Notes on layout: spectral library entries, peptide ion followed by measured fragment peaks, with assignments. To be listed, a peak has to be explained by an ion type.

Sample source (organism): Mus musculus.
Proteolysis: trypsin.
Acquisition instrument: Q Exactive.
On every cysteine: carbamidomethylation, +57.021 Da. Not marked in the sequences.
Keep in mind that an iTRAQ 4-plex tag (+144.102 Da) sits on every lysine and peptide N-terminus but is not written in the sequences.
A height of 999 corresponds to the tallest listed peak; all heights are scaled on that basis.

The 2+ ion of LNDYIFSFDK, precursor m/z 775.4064
[
[120.0810,264] immonium F
[136.0760,93] immonium Y
[145.1090,261] cleaved tag
[230.1990,33] a1
[258.1930,52] b1
[291.2150,999] y1
[372.2350,28] b2
[406.2420,44] y2
[487.2630,160] b3
[553.3120,32] y3
[622.3310,37] y4-18
[640.3410,47] y4
[650.3250,64] b4
[787.4120,63] y5
[900.4940,30] y6
]
Conf.: almost certain

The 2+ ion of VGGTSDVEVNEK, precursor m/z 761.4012
[
[145.1090,647] cleaved tag
[216.1810,130] a1
[244.1770,154] b1
[291.2150,999] y1
[301.1970,62] b2
[358.2210,120] b3
[402.2470,326] y2-18
[420.2570,397] y2
[431.2730,74] a4
[459.2680,93] b4
[517.2750,195] y3-17
[534.2990,98] y3
[633.3680,90] y4
[661.3280,362] b6
[861.4850,58] y6
[889.4350,143] b8
]
Conf.: almost certain

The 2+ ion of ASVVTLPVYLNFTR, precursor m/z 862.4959
[
[120.0810,838] immonium F
[136.0760,726] immonium Y
[145.1090,999] cleaved tag
[175.1190,531] y1
[216.1450,199] b1
[303.1790,364] b2
[360.1920,140] internal-PVY
[374.2520,343] a3
[384.2360,185] b3-18
[402.2460,587] b3
[501.3160,228] b4
[584.3520,198] b5-18
[1009.5480,644] y8
[1122.6340,147] y9
[1223.6790,249] y10
[1322.7500,161] y11
]
Conf.: almost certain

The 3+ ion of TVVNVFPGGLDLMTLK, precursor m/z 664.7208
[
[120.0810,609] immonium F
[145.1080,232] cleaved tag
[212.1030,179] internal-PGG
[228.1340,105] internal-GGL
[246.1560,89] b1
[286.1400,88] internal-GLD
[291.2150,999] y1
[325.1870,121] internal-PGGL
[345.2250,132] b2
[404.2990,480] y2
[440.2140,257] internal-PGGLD
[444.2940,132] b3
[505.3490,247] y3
[558.3370,697] b4
[636.3880,194] y4
[657.4060,519] b5
[749.4730,110] y5
[804.4720,187] b6
[864.4950,103] y6
[1188.6740,101] y10
]
Conf.: almost certain

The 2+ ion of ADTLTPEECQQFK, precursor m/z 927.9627
[
[145.1080,277] cleaved tag
[188.1510,126] a1
[199.1080,89] internal-TP
[216.1450,177] b1
[227.1020,114] internal-PE
[289.0970,90] internal-CQ
[291.2140,999] y1
[331.1730,655] b2
[356.1440,174] internal-PEE
[404.2250,137] a3
[414.2100,651] b3-18
[417.1550,57] internal-CQQ
[432.2210,578] b3
[438.2830,454] y2
[516.1760,80] internal-PEEC
[517.3100,188] a4
[527.2980,145] b4-18
[545.3060,206] b4
[548.3310,82] y3-18
[549.3140,254] y3-17
[566.3420,127] y3
[628.3420,237] b5-18
[644.2360,48] internal-PEECQ
[646.3540,85] b5
[676.3910,42] y4-18
[677.3760,119] y4-17
[694.4030,52] y4
[772.2930,80] internal-PEECQQ
[837.4060,43] y5-17
[854.4310,172] y5
[983.4730,88] y6
[1112.5179,51] y7
[1192.5460,77] y8-17
[1209.5690,327] y8
]
Conf.: almost certain

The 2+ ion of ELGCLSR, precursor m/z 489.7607
[
[112.0870,68] immonium R-17
[133.0430,80] immonium C(cam)
[145.1080,313] cleaved tag
[158.0930,206] y1-17
[175.1190,647] y1
[201.1240,36] internal-LS
[218.0600,90] internal-GC
[245.1250,183] y2-17
[246.1570,368] a1
[262.1510,91] y2
[274.1520,433] b1
[331.1430,188] internal-LGC
[358.2080,85] y3-17
[359.2420,52] a2
[375.2360,67] y3
[387.2360,105] b2
[444.2580,175] b3
[480.7560,127] parent-18(2+)
[518.2390,38] y4-17
[535.2660,79] y4
[575.2600,55] y5-17
[576.2950,161] a4
[592.2880,510] y5
[604.2890,295] b4
[687.3580,46] y6-18
[688.3480,52] y6-17
[689.3760,46] a5
[705.3720,999] y6
[717.3730,72] b5
[786.3940,33] b6-18
[804.4030,37] b6
]
Conf.: almost certain